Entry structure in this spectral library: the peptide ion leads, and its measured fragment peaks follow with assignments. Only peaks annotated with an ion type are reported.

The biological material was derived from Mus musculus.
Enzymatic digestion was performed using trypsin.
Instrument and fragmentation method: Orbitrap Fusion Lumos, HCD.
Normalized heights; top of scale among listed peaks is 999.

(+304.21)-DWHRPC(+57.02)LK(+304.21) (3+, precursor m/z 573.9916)
110.071	150	imm(H)
305.215	291	tag ion
420.242	999	b1
441.730	244	b4-NH3++
450.245	162	b4++
451.321	521	y1
564.406	160	y2
606.323	170	b2
650.869	940	y7++
821.490	731	y4
882.455	147	b4-NH3
P(correct): 99%

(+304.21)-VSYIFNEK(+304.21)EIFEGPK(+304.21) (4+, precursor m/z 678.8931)
102.055	44	imm(E)
120.081	726	imm(F)
136.076	92	imm(Y)
226.082	45	NE-H2O internal
233.165	42	IF-CO internal
244.093	75	NE internal
249.123	86	FE-CO internal
261.160	40	IF internal
262.119	112	FN internal
274.690	401	y2++
277.118	101	FE internal
303.201	128	y3++
305.215	244	tag ion
334.140	55	FEG internal
376.288	40	a1
391.161	79	FNE internal
404.283	190	b1
451.320	559	y1
473.306	45	b2-H2O
491.315	183	b2
548.373	714	y2
562.352	246	EK(+304.21) internal
605.395	713	y3
626.383	89	a3
636.366	110	b3-H2O
654.379	906	b3
676.393	104	NEK(+304.21) internal
691.394	104	EK(+304.21)E internal
716.427	119	y4-H2O
734.437	265	y4
739.469	57	a4
767.463	999	b4
778.473	58	y8++
786.951	49	b8-NH3++
795.463	207	b8++
805.437	154	NEK(+304.21)E internal
823.460	47	FNEK(+304.21) internal
851.472	93	b9-NH3++
859.985	639	b9++
881.506	355	y5
914.532	267	b5
916.527	157	b10++
990.061	47	b11++
1028.568	44	b6
1157.614	54	b7
P(correct): 99%